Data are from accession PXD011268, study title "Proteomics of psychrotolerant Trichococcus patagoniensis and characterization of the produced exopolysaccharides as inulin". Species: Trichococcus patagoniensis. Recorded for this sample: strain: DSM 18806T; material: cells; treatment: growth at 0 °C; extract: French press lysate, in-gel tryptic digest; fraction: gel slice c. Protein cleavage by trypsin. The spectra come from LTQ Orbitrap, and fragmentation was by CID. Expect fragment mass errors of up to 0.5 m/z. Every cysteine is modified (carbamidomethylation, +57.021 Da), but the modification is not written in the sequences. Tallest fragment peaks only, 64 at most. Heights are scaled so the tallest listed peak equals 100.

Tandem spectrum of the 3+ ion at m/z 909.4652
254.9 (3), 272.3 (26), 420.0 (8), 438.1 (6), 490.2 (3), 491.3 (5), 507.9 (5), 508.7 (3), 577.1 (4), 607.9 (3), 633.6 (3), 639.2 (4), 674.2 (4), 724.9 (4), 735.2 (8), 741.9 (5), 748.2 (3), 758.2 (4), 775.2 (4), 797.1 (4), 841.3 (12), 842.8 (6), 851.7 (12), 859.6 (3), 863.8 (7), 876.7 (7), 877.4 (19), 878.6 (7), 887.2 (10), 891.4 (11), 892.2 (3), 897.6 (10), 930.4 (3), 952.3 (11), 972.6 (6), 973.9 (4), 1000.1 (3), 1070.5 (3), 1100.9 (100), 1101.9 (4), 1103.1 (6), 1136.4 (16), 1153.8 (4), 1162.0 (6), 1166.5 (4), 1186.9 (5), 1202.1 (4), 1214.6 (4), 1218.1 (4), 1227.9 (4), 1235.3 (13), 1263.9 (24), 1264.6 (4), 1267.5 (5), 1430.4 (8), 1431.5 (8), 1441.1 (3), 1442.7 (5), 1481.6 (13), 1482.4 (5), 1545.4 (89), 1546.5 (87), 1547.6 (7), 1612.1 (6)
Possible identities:
#1 QAGPTAPSQGLYLVEVYYDEEKLR (fairly high)
Modifications: none
Molecular formula: C123H188N30O40
Precursor error: +5.1 ppm
Order not fixed by the main ion series: Q1-A2, P4-T5, P7-L13, V14-E15, V16-Y17, Y18-R24
Peak labels:
254.9 3 none
272.3 26 none
420.0 8 none
438.1 6 b5-NH3
490.2 3 none
491.3 5 none
507.9 5 none
508.7 3 none
577.1 4 none
607.9 3 y9(2+)
633.6 3 none
639.2 4 none
674.2 4 none
724.9 4 none
735.2 8 none
741.9 5 none
748.2 3 none
758.2 4 none
775.2 4 none
797.1 4 none
841.3 12 none
842.8 6 none
851.7 12 none
859.6 3 none
863.8 7 none
876.7 7 none
877.4 19 b10-H2O
878.6 7 none
887.2 10 none
891.4 11 none
892.2 3 none
897.6 10 none
930.4 3 none
952.3 11 y7
972.6 6 none
973.9 4 none
1000.1 3 none
1070.5 3 none
1100.9 100 y18(2+)
1101.9 4 none
1103.1 6 none
1136.4 16 y19(2+)
1153.8 4 none
1162.0 6 none
1166.5 4 none
1186.9 5 none
1202.1 4 none
1214.6 4 y9
1218.1 4 none
1227.9 4 none
1235.3 13 y21(2+)
1263.9 24 y22(2+)
1264.6 4 none
1267.5 5 none
1430.4 8 none
1431.5 8 none
1441.1 3 none
1442.7 5 y11
1481.6 13 none
1482.4 5 none
1545.4 89 none
1546.5 87 none
1547.6 7 none
1612.1 6 none